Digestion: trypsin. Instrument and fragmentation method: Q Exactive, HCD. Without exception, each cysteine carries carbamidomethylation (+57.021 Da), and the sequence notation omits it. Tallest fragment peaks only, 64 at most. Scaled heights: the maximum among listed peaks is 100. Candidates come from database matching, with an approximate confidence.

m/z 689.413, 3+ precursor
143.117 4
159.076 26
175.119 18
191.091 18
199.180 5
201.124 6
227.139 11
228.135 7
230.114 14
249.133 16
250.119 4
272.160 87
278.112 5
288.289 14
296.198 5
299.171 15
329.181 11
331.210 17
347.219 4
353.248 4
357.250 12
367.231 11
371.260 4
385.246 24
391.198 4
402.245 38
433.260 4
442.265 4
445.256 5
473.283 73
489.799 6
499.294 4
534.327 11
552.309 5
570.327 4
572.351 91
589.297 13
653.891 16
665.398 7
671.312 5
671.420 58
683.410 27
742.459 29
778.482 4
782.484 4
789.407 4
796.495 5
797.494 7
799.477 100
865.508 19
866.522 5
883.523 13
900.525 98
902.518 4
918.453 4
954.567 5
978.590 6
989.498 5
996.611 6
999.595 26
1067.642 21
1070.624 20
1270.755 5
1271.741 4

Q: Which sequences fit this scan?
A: SALIGQLLSLAVTGAVVAAGVR [0.99]

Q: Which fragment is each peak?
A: 159.076: b2, 175.119: y1, 201.124: internal LS, 228.135: internal GAV, 230.114: internal TGA, 272.160: b3, 299.171: internal IGQ, 329.181: internal AVTG, 331.210: y3, 357.250: a4, 367.231: b4-H2O, 385.246: b4, 402.245: y4, 442.265: b5, 473.283: y5, 552.309: b6-H2O, 570.327: b6, 572.351: y6, 665.398: b7-H2O, 671.420: y7, 683.410: b7, 742.459: y8, 778.482: b8-H2O, 796.495: b8, 799.477: y9, 865.508: b9-H2O, 883.523: b9, 900.525: y10, 978.590: b10-H2O, 996.611: b10, 999.595: y11, 1067.642: b11, 1070.624: y12, 1270.755: y14

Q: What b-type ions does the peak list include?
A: b2, b3, b4, b5, b6, b7, b8, b9, b10 and b11.

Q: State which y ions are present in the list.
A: y1, y3, y4, y5, y6, y7, y8, y9, y10, y11, y12 and y14.

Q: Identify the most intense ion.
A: The annotation at m/z 799.477 is y9, which stands for the last 9 residues (GAVVAAGVR), charge 1+.